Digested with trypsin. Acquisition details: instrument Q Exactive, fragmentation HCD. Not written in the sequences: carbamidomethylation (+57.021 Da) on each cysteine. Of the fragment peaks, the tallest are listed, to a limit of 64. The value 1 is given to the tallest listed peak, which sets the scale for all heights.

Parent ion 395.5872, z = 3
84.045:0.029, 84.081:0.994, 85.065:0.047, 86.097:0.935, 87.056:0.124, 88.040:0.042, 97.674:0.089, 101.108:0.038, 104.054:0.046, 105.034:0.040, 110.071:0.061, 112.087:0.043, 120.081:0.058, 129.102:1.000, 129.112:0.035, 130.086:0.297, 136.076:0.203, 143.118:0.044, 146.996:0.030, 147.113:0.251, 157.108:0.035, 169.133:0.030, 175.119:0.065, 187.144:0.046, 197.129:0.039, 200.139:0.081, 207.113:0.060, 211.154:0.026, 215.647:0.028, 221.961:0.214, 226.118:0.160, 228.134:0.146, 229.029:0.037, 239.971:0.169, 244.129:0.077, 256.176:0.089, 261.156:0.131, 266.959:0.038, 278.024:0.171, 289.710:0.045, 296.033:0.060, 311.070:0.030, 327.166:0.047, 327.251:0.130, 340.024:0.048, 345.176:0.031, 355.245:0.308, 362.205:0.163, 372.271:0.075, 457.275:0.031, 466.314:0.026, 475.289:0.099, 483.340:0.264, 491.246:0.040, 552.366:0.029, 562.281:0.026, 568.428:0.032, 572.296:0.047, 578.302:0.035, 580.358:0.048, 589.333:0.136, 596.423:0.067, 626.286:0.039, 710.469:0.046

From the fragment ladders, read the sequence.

The 3+ precursor at m/z 395.5872 corresponds to a neutral mass of 1183.740 Da.

y series, C-terminal end first, starting from the mass of water plus a proton (19.018):
y1 147.113: +128.095 = K
y2 261.156: +114.043 = N
y3 362.205: +101.049 = T
y4 475.289: +113.084 = L/I
y5 589.333: +114.044 = N
Last y ion to whole peptide (MH+): 595.41 = residues not identified by this step

Beginning at a proton (1.007), read the b ions from the N-terminus:
b2 256.176: +255.169 = a gap consistent with R + V
b3 355.245: +99.069 = V
b4 483.340: +128.095 = K
b5 596.423: +113.083 = L/I
b6 710.469: +114.046 = N

The steps fix <255.169>VKLNLTNK, where a mass stands for residues that they leave open. Read L as L or I.

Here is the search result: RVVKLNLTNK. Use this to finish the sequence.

Gap 255.169 -> RV (255.170)
Calculated mass 1183.740 Da; observed 1183.740 Da.

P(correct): 99%
Annotated peaks:
ion	m/z
y1-H2O	129.102
immonium K-NH3	84.081
immonium L/I	86.097
b3	355.245
y1-NH3	130.086
b4	483.340
y1	147.113
y3	362.205
internal-LN	228.134
y5	589.333
y2	261.156
a3	327.251
immonium N	87.056
y4	475.289
b2	256.176
internal-LN-CO	200.139
y2-NH3	244.129
b5	596.423
b2-NH3^2	120.081
y5-NH3	572.296
b6	710.469
b5-H2O^2	289.710
immonium R-NH3	112.087
immonium K	101.108
a1	129.112
a5	568.428
y3-NH3	345.176
y4-H2O	457.275
b4-NH3	466.314